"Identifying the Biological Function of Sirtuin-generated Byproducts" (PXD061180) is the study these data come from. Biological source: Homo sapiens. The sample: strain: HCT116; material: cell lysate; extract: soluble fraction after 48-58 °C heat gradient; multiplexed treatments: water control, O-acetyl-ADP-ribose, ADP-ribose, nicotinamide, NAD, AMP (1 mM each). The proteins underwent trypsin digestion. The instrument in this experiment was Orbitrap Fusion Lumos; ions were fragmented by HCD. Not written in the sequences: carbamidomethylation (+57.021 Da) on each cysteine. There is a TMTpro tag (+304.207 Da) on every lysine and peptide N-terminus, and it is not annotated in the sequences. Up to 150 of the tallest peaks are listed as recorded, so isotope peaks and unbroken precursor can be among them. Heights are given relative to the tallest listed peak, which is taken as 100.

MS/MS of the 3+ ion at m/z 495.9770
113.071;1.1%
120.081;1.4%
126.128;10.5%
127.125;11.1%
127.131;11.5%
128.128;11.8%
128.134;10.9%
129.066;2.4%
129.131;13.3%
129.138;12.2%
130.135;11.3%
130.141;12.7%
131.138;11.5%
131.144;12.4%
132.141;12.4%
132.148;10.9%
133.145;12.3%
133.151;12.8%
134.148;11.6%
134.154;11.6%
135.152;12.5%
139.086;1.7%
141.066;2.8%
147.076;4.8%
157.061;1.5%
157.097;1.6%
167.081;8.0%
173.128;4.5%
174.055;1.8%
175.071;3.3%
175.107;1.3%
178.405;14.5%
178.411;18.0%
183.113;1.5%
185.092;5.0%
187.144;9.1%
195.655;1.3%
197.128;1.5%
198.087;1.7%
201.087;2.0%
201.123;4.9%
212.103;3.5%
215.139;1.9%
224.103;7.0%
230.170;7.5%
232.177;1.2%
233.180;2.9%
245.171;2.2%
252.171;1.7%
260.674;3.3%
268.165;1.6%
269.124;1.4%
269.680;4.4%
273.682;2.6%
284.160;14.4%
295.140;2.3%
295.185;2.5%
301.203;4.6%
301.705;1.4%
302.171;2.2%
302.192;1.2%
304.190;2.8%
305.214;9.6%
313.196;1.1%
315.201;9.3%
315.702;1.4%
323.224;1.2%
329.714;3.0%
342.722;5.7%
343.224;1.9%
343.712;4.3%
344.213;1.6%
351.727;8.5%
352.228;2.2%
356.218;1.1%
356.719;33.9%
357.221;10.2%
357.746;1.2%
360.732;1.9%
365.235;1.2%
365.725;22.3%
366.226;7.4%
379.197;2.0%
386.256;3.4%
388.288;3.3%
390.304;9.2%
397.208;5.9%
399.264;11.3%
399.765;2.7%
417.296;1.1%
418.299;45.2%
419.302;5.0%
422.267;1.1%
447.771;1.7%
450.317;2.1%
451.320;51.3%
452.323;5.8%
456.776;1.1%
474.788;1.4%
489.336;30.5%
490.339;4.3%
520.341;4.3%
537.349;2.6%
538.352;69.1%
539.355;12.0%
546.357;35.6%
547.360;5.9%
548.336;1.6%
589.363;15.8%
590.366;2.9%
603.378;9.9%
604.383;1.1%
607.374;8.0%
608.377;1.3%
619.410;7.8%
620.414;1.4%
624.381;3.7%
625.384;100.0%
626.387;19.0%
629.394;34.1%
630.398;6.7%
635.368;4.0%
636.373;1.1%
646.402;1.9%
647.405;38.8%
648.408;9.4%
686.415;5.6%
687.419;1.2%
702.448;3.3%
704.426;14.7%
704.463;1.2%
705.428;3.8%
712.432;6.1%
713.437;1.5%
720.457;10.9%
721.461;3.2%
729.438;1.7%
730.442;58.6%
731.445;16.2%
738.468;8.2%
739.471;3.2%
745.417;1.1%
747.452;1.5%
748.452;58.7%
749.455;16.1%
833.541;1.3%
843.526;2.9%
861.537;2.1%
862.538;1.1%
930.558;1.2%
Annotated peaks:
451.320 → y1
538.352 → y2
269.680 → y2++
625.384 → y3
313.196 → y3++
738.468 → y4
418.299 → b1
489.336 → b2
546.357 → b3
647.405 → b4
748.452 → b5
861.537 → b6
520.341 → y2-H2O
260.674 → y2-H2O++
607.374 → y3-H2O
304.190 → y3-H2O++
720.457 → y4-H2O
360.732 → y4-H2O++
629.394 → b4-H2O
730.442 → b5-H2O
843.526 → b6-H2O
930.558 → b7-H2O
390.304 → a1
619.410 → a4
833.541 → a6
129.066 → internal AG
147.076 → internal SS-CO
157.061 → internal SS-H2O
173.128 → internal LS-CO
175.071 → internal SS
183.113 → internal LS-H2O
187.144 → internal TL-CO
197.128 → internal TL-H2O
201.123 → internal LS
215.139 → internal TL
284.160 → internal TLS-H2O
302.171 → internal TLS
305.214 → cleaved tag
126.128 → reporter
127.125 → reporter
127.131 → reporter
128.128 → reporter
128.134 → reporter
129.131 → reporter
129.138 → reporter
130.135 → reporter
130.141 → reporter
131.138 → reporter
131.144 → reporter
132.141 → reporter
132.148 → reporter
133.145 → reporter
133.151 → reporter
134.148 → reporter
134.154 → reporter
135.152 → reporter
419.302 → b1 13C
452.323 → y1 13C
490.339 → b2 13C
539.355 → y2 13C
547.360 → b3 13C
608.377 → y3-H2O 13C
620.414 → a4 13C
626.387 → y3 13C
630.398 → b4-H2O 13C
648.408 → b4 13C
721.461 → y4-H2O 13C
731.445 → b5-H2O 13C
739.471 → y4 13C
749.455 → b5 13C
862.538 → b6 13C
Candidate: IAGTTLSSK, 99%
Monoisotopic mass: 1484.9059 Da
Precursor mass error: +2.2 ppm
Intensity explained: 74%
Bond coverage: 8 of 8
Precursor neutral mass: 1484.909 Da
Termini: one end was not made by the enzyme